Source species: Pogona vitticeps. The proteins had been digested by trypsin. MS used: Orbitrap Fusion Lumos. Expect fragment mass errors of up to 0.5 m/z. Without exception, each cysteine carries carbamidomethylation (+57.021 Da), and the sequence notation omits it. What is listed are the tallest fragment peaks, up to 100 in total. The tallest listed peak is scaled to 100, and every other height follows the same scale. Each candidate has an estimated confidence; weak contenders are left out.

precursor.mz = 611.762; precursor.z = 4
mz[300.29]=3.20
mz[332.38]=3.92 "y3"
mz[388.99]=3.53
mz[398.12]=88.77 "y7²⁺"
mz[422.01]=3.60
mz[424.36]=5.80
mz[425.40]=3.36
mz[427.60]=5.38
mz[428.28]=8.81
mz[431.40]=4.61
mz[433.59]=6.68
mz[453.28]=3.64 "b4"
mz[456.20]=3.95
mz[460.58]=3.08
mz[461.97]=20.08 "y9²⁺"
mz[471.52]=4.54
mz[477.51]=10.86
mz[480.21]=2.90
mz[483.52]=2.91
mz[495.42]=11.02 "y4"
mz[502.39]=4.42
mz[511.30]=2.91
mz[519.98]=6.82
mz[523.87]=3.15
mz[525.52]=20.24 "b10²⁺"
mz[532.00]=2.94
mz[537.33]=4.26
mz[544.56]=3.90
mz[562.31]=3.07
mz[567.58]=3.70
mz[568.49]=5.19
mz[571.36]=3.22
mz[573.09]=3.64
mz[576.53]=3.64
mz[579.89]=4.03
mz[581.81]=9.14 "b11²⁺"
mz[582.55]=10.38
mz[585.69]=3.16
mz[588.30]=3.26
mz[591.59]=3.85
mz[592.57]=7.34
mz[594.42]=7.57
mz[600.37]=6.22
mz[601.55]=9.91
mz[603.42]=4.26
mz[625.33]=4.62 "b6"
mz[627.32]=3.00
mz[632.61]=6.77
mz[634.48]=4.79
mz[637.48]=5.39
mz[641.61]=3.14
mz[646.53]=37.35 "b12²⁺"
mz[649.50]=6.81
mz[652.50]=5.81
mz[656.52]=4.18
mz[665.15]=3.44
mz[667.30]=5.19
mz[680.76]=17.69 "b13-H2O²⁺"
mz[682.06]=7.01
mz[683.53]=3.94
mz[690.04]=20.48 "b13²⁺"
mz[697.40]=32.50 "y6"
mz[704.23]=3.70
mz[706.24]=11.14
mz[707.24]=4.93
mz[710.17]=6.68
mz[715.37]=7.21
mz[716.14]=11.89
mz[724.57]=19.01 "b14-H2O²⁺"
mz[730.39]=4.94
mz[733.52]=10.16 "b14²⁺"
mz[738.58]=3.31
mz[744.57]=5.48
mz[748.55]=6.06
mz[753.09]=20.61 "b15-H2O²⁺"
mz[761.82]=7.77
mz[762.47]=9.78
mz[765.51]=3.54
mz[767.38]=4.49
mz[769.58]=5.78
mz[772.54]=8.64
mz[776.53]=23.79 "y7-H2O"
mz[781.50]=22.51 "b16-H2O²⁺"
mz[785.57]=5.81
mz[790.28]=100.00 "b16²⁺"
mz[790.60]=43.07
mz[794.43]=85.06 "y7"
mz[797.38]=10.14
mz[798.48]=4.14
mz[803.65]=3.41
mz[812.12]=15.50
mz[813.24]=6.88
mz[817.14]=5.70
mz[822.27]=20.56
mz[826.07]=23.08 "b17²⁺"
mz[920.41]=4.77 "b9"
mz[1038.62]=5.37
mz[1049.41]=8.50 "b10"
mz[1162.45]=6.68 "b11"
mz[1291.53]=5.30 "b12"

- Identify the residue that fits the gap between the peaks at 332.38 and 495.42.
  Delta = 163.04; match: tyrosine (Y) (residue mass 163.06).

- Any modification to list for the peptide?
  Negative.

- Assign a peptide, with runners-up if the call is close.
  1) AEDHGDASHELESSGGAPSDYGQK [99%]